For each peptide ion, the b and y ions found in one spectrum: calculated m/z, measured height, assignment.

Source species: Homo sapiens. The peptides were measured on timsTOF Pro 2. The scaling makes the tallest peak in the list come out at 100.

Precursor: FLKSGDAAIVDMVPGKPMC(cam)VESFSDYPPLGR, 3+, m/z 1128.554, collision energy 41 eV
-----
389.255  43% b3+
539.330  39% y5+
702.393  15% y6+
790.409  15% b8+
815.437  100% b16++
903.493  16% b9+
904.452  15% y8+
1018.982  79% y18++
1051.521  18% y9+
1123.555  48% b21++
1134.036  33% y20++
1241.084  66% y22++
1333.145  31% y24++
1341.634  40% b25++
1347.698  33% b13+
1454.688  79% y27++
1498.204  61% y28++
1629.867  31% b16+
-----

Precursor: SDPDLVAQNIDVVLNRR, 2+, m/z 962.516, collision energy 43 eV
-----
445.263  16% y3+
627.298  48% b6+
657.415  100% y5+
756.484  62% y6+
826.394  45% b8+
1053.521  58% b10+
1226.696  32% y10+
1297.734  14% y11+
-----

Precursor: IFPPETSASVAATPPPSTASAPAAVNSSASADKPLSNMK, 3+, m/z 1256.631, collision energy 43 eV
-----
817.460  54% y7+
894.451  18% y18++
1029.525  100% b10+
1171.599  34% b12+
1248.624  49% y26++
1248.625  39% y12+
1272.647  39% b13+
1299.147  40% y27++
1334.666  90% y28++
1370.185  36% y29++
1542.269  33% y33++
-----